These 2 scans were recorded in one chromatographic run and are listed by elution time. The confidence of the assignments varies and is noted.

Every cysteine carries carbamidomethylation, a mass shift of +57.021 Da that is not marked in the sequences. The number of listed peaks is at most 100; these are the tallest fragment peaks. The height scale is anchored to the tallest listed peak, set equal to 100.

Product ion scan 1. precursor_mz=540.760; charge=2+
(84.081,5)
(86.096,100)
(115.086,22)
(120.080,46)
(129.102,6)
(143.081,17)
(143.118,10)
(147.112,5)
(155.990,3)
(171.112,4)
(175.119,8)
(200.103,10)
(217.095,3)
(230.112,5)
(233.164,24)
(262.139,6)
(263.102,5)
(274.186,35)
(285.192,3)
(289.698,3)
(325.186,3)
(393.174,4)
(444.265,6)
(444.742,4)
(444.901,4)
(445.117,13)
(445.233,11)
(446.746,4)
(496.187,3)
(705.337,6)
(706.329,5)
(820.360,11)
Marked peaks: none
Proposed peptide: unassigned

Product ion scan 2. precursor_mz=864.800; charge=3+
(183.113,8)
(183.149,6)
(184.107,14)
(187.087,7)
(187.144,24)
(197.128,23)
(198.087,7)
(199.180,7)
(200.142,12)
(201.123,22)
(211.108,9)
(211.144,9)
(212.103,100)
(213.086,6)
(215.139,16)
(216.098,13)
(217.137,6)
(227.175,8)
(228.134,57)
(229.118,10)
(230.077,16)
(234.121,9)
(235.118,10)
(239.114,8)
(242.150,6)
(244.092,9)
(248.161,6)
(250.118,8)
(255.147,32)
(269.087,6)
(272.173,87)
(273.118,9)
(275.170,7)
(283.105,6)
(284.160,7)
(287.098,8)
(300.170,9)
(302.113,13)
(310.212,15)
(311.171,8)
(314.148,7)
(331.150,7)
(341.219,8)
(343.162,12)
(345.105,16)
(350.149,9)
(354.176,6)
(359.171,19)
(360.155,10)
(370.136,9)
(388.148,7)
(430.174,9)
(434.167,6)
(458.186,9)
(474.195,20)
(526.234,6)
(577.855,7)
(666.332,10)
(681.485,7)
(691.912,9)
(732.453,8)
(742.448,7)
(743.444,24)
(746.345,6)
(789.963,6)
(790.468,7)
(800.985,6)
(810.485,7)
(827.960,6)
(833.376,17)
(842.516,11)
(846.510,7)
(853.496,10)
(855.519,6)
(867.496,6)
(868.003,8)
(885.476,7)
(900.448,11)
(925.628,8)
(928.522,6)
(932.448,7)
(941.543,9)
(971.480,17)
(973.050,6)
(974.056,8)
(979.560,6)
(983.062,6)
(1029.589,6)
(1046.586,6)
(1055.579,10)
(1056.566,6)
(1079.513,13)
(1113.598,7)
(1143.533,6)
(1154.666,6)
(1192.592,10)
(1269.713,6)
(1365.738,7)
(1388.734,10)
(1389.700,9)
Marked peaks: none
Proposed peptide: no reliable match

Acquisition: Digested with trypsin. Instrument: Q Exactive; fragmentation: HCD.